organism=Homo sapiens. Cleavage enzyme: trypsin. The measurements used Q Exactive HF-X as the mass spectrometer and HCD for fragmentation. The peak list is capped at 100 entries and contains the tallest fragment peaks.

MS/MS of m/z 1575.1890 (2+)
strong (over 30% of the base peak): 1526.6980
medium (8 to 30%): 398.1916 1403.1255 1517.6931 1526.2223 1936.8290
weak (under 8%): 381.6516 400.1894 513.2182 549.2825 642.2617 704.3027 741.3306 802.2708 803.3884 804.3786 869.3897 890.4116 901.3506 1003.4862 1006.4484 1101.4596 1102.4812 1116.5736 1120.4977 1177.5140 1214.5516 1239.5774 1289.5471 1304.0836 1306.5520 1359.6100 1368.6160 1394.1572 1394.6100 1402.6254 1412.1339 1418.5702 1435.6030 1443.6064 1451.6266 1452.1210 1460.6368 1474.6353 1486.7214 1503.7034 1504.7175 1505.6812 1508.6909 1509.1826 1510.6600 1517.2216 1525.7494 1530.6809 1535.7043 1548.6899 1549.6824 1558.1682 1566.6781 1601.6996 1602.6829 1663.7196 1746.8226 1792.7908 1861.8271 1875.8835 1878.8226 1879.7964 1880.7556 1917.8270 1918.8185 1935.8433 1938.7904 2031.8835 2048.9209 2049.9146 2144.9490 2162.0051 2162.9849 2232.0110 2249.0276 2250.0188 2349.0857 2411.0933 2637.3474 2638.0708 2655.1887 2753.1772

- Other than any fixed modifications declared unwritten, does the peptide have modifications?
  Yes, a SILAC label on K1, phosphorylation on S3, carbamidomethylation on C26 and a heavy SILAC label on R27.

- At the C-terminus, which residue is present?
  Arginine, R.

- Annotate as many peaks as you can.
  [(398.1916, "y3+"), (513.2182, "y4+"), (642.2617, "y5+"), (704.3027, "b6-H3PO4+"), (741.3306, "y6+"), (802.2708, "b6+"), (869.3897, "y7+"), (890.4116, "b8-H3PO4+"), (901.3506, "b7+"), (1003.4862, "b9-H3PO4+"), (1006.4484, "y8+"), (1101.4596, "b9+"), (1102.4812, "y9-H2O+"), (1116.5736, "b10-H3PO4+"), (1120.4977, "y9+"), (1177.5140, "y10+"), (1214.5516, "b10+"), (1289.5471, "y11-NH3+"), (1306.5520, "y11+"), (1359.6100, "y24-NH3++"), (1402.6254, "y25-H3PO4++"), (1418.5702, "y12-NH3+"), (1435.6030, "y12+"), (1451.6266, "y25++"), (1452.1210, "y25++ M+1"), (1503.7034, "b14-H3PO4+"), (1504.7175, "b14-H3PO4+ M+1"), (1526.2223, "parent-H3PO4++"), (1530.6809, "y13-H2O+"), (1548.6899, "y13+"), (1549.6824, "y13+ M+1"), (1566.6781, "parent-NH3++"), (1601.6996, "b14+"), (1663.7196, "y14+"), (1878.8226, "y16+"), (1917.8270, "y17-H2O+"), (1918.8185, "y17-NH3+"), (1935.8433, "y17+"), (2031.8835, "y18-NH3+"), (2048.9209, "y18+"), (2049.9146, "y18+ M+1"), (2144.9490, "y19-NH3+"), (2162.0051, "y19+"), (2232.0110, "y20-NH3+"), (2249.0276, "y20+"), (2250.0188, "y20+ M+1")]

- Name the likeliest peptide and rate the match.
  1. K(+4.03)DS(+79.97)EEEVSLLGSQDIEEGNHQVEDGC(+57.02)R(+6.02), 0.99

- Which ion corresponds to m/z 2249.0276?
  m/z 2249.0276: y20+, the last 20 residues (SLLGSQDIEEGNHQVEDGCR), charge 1+.

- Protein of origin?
  V-type proton ATPase 116 kDa subunit a 2 (ATP6V0A2, Q9Y487), residues 693 to 719.

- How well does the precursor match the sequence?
  Since the calculated m/z is 1575.1841, the error works out to +3.1 ppm.

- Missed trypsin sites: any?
  Count: 0.